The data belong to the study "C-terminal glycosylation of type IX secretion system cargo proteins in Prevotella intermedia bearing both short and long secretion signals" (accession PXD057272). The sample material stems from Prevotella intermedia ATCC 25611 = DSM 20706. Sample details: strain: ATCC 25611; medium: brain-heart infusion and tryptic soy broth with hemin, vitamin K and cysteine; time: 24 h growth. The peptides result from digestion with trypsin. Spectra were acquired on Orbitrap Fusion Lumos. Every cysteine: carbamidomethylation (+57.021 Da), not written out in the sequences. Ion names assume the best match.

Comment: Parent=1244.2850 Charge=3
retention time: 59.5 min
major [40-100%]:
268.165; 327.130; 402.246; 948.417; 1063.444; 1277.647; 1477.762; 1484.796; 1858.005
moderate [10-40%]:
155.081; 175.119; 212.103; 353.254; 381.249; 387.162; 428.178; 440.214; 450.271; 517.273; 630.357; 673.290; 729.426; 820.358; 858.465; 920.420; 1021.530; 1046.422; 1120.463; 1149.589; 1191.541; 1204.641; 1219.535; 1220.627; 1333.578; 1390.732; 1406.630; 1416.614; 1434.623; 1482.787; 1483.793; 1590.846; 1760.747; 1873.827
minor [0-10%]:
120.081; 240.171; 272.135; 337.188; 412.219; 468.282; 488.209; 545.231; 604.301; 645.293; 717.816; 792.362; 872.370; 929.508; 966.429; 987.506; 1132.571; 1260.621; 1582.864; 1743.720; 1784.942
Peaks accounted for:
- 175.119: y1 +R
- 402.246: y3 +NL
- 517.273: y4 +D
- 630.357: y5 +L
- 729.426: y6 +V
- 858.465: y7 +E
- 1021.530: y8 +Y
- 1149.589: y9 +Q
- 1220.627: y10 +A
- 1277.647: y11 +G
- 1390.732: y12 +L
- 1477.762: y13 +S
- 1590.846: y14 +L
- 1858.005: y17 +PGL
- 929.508: y17++
- 272.135: b2 +RD
- 387.162: b3 +D
- 488.209: b4 +T
- 545.231: b5 +G
- 673.290: b6 +Q
- 820.358: b7 +F
- 948.417: b8 +Q
- 1063.444: b9 +N[Deamidated]
- 1120.463: b10 +G
- 1219.535: b11 +V
- 1333.578: b12 +N
- 1434.623: b13 +T
- 717.816: b13++
- 1760.747: b16 +PND
- 1873.827: b17 +L
- 1132.571: y9-NH3
- 1260.621: y11-NH3
- 1046.422: b9-NH3
- 1416.614: b13-H2O
- 1743.720: b16-NH3
- 872.370: b16-NH3++
- 645.293: a6
- 792.362: a7
- 920.420: a8
- 1191.541: a11
- 1406.630: a13
- 155.081: int. PG
- 212.103: int. PN
- 268.165: int. LPG
- 327.130: int. PND
- 381.249: int. LPGL
- 412.219: int. VNTP
- 428.178: int. TPND
- 440.214: int. PNDL
- 468.282: int. PGLLS
- 120.081: Imm-F
Proposed peptide: RDDTGQFQN[Deamidated]GVNTPNDLPGLLSLGAQYEVLDNLR 0.99
Backbone bonds with an ion: 27 of 33; Measured neutral mass: 3729.833 Da; Order taken from the database: R1-D2, P14-D16, P18-L20, N32-L33